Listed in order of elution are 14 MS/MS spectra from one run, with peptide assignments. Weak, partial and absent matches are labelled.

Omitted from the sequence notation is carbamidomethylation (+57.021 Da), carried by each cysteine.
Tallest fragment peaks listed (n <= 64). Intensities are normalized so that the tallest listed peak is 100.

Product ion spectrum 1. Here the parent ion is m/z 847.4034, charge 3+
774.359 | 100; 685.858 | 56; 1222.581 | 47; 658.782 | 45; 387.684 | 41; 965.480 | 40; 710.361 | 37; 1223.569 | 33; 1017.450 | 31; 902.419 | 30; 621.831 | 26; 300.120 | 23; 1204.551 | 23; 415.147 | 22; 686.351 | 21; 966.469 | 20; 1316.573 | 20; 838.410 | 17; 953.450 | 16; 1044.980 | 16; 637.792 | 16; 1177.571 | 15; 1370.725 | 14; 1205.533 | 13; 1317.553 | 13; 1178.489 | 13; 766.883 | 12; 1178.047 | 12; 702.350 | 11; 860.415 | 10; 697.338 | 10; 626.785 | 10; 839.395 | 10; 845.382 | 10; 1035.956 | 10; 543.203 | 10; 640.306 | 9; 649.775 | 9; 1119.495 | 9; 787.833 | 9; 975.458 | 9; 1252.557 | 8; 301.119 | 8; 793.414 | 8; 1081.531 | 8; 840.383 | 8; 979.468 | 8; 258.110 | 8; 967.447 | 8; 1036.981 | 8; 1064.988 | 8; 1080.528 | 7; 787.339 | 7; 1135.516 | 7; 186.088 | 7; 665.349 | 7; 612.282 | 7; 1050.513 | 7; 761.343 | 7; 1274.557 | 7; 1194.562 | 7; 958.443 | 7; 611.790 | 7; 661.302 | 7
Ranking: no peptide assigned

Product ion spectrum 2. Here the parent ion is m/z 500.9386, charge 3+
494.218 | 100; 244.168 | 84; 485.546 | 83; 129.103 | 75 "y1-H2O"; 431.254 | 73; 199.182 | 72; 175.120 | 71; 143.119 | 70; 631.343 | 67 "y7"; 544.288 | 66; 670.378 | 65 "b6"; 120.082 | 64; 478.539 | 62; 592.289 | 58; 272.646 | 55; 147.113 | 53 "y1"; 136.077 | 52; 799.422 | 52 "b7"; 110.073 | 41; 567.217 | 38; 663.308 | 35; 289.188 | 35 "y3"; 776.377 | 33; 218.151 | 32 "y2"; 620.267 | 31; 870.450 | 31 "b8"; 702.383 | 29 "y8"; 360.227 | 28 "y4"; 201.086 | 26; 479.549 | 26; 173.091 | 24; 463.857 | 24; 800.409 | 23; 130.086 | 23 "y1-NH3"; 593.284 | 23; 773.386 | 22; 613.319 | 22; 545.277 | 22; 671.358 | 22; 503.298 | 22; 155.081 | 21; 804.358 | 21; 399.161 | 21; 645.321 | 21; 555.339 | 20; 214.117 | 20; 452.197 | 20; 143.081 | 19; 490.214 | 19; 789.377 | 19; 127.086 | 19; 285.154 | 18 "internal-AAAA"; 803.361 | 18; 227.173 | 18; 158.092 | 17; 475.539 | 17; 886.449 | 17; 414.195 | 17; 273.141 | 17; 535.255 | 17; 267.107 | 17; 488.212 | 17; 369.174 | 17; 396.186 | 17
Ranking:
1. IK[+14.0157]VAEDEAEAAAAAK (50%)
2. IKVAE[+14.0157]DEAEAAAAAK (20%)
3. IKVAED[+14.0157]EAEAAAAAK (15%)
The doubt is over which residue is modified.

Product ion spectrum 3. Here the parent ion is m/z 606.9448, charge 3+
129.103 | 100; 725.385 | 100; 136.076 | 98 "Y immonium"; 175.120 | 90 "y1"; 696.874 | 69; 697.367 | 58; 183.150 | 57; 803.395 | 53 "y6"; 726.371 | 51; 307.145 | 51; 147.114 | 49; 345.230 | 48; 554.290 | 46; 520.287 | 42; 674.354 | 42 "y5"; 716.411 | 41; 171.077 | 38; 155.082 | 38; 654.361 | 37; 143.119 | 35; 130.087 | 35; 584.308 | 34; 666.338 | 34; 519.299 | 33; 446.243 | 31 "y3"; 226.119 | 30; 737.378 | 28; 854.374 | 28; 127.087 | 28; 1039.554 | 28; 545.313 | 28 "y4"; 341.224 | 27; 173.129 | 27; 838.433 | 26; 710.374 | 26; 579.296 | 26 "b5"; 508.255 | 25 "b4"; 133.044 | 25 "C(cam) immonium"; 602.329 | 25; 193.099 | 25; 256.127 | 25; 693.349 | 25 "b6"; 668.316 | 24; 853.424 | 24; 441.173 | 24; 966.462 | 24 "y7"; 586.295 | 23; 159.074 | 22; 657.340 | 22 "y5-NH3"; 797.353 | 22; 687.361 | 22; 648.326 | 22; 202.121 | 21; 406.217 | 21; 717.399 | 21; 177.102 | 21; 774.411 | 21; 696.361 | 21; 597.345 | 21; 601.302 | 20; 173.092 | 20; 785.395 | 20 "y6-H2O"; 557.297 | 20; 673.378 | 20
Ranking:
1. HELQANCYEEVK[+27.9949]DR (90%)

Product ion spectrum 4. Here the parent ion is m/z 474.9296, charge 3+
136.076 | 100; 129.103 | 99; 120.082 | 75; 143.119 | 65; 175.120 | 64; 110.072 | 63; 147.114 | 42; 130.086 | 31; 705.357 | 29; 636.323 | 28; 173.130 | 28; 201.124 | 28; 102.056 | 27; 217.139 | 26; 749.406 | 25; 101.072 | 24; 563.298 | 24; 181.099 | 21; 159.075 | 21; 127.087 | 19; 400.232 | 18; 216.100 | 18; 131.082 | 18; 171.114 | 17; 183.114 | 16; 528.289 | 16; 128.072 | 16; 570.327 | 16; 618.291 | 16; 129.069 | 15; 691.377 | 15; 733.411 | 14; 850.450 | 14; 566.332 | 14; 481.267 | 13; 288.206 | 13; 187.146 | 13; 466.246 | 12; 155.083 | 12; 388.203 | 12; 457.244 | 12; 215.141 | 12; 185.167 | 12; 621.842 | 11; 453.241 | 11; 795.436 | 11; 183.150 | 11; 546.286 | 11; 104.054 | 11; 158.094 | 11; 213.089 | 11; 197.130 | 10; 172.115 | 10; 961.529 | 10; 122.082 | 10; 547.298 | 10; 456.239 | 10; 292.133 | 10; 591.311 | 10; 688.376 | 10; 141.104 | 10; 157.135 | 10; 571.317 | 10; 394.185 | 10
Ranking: unknown

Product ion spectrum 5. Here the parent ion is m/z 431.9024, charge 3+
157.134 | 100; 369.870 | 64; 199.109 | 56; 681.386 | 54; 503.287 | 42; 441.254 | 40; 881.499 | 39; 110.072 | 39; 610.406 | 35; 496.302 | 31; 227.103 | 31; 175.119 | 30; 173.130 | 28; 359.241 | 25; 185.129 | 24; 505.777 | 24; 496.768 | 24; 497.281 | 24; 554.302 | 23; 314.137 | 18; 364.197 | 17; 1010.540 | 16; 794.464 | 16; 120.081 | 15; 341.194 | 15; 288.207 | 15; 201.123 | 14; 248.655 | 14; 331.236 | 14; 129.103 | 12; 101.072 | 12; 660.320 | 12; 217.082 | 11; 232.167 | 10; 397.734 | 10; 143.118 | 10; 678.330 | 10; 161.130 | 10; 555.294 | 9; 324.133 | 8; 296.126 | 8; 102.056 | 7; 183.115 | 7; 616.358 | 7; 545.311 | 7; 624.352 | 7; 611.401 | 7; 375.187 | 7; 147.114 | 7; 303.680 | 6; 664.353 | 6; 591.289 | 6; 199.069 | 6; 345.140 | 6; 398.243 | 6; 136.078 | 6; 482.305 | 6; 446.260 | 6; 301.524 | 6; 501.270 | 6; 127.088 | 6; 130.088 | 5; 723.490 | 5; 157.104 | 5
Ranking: unassigned

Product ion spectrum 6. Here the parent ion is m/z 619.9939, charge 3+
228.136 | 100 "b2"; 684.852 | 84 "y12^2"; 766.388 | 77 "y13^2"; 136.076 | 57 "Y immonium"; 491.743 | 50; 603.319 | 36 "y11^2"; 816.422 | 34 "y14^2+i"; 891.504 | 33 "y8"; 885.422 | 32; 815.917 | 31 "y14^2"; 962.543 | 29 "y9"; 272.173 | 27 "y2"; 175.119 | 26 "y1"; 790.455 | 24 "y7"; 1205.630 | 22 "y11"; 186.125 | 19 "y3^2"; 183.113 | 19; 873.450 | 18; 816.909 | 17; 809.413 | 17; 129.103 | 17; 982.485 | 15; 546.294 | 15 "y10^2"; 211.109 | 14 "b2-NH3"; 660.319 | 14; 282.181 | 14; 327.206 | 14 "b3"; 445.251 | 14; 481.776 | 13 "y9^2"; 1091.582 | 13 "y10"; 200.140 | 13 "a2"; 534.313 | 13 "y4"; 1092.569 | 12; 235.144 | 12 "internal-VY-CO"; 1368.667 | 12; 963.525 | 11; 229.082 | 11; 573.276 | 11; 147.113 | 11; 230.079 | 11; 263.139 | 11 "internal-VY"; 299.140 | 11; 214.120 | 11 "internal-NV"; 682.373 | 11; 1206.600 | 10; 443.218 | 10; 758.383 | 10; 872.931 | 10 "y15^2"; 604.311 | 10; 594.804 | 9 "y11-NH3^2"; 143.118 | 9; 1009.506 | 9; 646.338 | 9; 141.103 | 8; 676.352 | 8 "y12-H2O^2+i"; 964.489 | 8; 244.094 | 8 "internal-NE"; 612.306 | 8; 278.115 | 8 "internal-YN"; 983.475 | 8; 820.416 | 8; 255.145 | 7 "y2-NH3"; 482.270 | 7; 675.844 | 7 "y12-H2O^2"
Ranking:
1. INVYYNEATGGK[+14.0157]YVPR (85%)

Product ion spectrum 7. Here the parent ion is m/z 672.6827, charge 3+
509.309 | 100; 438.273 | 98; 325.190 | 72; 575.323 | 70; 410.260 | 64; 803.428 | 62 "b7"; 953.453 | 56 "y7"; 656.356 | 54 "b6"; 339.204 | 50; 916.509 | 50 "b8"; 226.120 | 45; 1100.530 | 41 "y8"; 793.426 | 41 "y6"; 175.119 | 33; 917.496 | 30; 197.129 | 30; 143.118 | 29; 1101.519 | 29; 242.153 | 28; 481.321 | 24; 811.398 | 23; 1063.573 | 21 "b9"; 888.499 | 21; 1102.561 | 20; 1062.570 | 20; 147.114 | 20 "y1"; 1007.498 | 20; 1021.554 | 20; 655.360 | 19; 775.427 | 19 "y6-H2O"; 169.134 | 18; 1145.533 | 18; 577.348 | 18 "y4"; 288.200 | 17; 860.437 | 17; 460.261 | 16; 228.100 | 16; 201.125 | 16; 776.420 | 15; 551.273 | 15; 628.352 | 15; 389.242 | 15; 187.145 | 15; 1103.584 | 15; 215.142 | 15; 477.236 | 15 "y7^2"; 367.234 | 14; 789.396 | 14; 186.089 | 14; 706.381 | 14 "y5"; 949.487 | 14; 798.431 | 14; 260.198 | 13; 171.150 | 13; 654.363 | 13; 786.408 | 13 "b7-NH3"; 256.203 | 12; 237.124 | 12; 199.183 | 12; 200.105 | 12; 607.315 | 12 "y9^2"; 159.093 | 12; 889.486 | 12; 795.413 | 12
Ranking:
1. RPPSAFFLFCSEYR[+14.0157]PK (40%)
2. RPPSAFFLFCSEYRPK[+14.0157] (40%)
3. RPPSAFFLFCSE[+14.0157]YRPK (10%)
The doubt is over which residue is modified.

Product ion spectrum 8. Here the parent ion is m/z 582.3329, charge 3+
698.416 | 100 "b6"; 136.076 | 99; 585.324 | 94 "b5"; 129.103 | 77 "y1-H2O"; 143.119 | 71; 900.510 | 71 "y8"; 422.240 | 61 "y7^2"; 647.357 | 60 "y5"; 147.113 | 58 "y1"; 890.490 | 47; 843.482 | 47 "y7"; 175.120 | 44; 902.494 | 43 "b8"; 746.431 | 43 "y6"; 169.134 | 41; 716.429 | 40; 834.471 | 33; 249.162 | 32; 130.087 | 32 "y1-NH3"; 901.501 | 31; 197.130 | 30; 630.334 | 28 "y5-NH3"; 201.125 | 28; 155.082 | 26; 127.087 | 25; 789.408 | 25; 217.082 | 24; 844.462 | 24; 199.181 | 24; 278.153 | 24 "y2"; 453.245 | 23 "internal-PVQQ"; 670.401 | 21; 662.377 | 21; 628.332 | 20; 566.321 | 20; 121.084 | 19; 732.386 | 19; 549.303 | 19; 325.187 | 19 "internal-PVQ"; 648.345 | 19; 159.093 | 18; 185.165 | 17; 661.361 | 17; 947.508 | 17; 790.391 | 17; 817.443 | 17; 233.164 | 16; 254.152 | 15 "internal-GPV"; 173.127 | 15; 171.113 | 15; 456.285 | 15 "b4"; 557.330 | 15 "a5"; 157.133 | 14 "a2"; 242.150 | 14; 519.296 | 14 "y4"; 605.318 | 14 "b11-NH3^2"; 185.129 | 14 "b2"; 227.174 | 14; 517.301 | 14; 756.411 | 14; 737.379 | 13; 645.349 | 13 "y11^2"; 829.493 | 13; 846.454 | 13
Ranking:
1. IAK[+14.0157]EEIFGPVQQIMK (65%)
2. IAKE[+14.0157]EIFGPVQQIMK (20%)
The doubt is over which residue is modified.

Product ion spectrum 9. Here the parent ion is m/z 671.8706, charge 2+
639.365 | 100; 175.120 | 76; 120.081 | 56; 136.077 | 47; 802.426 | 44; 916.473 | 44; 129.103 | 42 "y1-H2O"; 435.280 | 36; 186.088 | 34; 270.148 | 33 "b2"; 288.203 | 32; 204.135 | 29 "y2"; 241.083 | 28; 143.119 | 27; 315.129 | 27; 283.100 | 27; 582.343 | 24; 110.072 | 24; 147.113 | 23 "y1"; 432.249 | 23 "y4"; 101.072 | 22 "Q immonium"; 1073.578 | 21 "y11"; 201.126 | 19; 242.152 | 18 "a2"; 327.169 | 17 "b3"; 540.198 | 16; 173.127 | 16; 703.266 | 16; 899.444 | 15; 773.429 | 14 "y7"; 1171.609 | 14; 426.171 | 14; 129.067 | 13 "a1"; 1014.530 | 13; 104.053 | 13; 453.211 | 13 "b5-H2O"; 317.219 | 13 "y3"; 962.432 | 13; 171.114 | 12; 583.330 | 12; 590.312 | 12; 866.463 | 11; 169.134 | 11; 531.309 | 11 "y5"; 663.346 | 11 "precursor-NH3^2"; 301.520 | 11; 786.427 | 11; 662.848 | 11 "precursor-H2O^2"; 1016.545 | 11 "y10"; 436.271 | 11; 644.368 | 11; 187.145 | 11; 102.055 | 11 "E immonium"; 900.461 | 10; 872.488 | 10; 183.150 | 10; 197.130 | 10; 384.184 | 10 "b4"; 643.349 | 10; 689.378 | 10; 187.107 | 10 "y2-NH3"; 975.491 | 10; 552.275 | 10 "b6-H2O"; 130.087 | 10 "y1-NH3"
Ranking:
1. [+27.9949]-QLGGSVELVDIGK (90%)

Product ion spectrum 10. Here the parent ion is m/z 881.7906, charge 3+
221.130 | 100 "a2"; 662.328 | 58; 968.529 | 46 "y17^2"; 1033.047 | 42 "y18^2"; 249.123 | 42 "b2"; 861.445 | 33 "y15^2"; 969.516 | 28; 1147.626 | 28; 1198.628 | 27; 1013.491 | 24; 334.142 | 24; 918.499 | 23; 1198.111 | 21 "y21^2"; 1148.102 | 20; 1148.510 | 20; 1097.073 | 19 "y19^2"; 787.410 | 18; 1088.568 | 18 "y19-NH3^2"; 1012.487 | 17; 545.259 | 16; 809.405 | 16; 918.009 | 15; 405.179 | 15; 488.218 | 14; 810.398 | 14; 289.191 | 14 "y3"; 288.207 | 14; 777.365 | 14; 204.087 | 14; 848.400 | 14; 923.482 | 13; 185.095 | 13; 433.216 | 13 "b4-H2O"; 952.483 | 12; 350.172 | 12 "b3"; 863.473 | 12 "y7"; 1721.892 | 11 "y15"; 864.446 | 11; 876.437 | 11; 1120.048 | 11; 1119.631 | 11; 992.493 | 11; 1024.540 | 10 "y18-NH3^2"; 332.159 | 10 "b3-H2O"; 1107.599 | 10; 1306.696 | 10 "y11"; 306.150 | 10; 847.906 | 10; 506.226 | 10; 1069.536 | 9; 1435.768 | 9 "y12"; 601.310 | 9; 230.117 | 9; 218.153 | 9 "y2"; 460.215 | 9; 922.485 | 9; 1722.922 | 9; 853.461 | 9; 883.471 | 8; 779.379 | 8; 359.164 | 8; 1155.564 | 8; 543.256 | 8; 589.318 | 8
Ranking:
1. TFTTQETITNAETAK[+14.0157]EWFLQAAK (50%)
2. TFTTQETITNAETAKE[+14.0157]WFLQAAK (20%)
3. TFTTQETITNAE[+14.0157]TAKEWFLQAAK (15%)
The doubt is over which residue is modified.

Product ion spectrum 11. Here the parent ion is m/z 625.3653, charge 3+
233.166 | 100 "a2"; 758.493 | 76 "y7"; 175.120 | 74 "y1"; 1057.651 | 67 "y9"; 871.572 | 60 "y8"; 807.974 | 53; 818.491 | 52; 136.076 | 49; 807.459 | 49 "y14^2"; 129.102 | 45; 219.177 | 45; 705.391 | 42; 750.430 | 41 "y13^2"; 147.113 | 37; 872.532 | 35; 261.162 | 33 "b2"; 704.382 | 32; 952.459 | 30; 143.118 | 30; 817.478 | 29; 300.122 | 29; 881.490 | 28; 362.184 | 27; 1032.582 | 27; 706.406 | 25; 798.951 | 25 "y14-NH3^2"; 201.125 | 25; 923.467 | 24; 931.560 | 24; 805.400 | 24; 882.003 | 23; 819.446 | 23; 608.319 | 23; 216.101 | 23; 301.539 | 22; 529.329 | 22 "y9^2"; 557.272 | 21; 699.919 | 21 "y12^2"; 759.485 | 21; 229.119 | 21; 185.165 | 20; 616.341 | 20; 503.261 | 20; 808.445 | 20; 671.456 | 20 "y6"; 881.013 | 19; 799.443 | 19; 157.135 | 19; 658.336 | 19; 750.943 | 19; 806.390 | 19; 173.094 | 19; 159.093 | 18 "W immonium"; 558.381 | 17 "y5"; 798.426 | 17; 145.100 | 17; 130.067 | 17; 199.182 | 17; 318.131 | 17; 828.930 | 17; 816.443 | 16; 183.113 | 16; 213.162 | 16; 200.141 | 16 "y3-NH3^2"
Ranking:
1. IFNTNNLWISLAAVK[+14.0157]R (85%)

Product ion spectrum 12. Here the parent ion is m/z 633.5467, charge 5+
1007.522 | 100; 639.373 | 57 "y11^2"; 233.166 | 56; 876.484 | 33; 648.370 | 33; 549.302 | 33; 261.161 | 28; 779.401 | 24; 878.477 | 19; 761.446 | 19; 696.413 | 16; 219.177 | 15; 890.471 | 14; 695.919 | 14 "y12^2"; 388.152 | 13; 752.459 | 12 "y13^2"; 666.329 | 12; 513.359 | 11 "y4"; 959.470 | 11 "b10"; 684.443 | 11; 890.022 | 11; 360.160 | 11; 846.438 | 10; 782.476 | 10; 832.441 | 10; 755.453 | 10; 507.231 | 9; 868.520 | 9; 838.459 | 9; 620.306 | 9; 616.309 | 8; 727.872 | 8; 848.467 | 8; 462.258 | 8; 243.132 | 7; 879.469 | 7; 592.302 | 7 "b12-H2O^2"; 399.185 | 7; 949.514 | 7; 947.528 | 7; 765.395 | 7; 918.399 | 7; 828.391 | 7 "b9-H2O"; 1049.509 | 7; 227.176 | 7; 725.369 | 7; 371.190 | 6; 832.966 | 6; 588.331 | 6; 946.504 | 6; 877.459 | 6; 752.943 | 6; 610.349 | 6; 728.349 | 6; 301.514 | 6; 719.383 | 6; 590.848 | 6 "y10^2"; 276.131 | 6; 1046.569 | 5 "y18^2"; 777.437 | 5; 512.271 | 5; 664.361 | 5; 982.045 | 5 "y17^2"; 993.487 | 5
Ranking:
1. K[+14.0157]DGNASGTTLLEALDCILPPTRPTDKPLR (25%)
2. KD[+14.0157]GNASGTTLLEALDCILPPTRPTDKPLR (10%)
The doubt is over which residue is modified.

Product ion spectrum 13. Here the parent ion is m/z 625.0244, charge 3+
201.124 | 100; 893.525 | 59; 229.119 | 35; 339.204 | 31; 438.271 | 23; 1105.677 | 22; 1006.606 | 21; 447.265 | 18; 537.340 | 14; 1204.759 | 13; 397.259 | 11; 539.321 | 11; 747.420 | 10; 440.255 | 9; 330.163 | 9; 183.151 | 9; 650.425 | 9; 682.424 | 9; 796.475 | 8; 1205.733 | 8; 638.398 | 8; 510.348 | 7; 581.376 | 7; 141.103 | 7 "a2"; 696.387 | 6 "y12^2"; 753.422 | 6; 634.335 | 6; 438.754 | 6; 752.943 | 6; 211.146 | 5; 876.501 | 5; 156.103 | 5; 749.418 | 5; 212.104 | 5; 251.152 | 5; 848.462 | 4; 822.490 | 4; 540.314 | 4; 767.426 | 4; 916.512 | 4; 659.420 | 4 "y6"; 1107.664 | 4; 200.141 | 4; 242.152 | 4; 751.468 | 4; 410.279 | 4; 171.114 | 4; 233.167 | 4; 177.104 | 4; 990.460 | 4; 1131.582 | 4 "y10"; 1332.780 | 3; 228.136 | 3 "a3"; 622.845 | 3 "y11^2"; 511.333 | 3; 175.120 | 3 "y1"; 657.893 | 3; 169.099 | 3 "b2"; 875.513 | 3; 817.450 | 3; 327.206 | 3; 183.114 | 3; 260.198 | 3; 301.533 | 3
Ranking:
1. APSIIFIDELDAIGTK[+14.0157]R (35%)

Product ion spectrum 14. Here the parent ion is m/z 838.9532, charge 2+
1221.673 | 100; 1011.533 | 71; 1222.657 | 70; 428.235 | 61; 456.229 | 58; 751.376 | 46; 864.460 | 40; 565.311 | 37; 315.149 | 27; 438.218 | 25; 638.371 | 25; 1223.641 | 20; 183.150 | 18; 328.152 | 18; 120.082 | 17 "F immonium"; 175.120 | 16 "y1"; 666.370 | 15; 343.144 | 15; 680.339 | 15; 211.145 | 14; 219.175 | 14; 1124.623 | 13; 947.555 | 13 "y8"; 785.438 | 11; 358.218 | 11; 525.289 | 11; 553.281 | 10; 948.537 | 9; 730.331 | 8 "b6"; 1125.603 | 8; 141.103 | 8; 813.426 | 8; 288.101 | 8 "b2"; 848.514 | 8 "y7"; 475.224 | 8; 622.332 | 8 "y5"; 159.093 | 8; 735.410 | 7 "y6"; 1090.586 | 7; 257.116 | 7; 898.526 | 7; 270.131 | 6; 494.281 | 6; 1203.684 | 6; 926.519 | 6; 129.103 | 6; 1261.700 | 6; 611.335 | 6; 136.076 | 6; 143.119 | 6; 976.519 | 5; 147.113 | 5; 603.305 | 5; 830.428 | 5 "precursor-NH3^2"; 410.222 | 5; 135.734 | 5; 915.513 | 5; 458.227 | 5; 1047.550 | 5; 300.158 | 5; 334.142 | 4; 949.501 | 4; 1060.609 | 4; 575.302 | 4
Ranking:
1. [+27.9949]-CVQSNIVLLTQAFR (35%)

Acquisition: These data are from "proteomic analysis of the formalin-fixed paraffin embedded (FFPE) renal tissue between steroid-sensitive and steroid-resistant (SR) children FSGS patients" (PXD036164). The sample was taken from Homo sapiens. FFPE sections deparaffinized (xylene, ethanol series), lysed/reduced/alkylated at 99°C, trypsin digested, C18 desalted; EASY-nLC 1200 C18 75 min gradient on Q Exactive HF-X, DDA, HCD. Sample details: material: kidney biopsy, formalin-fixed paraffin-embedded; clinical group: focal segmental glomerulosclerosis (children). For digestion, trypsin was used. Fragmented by HCD.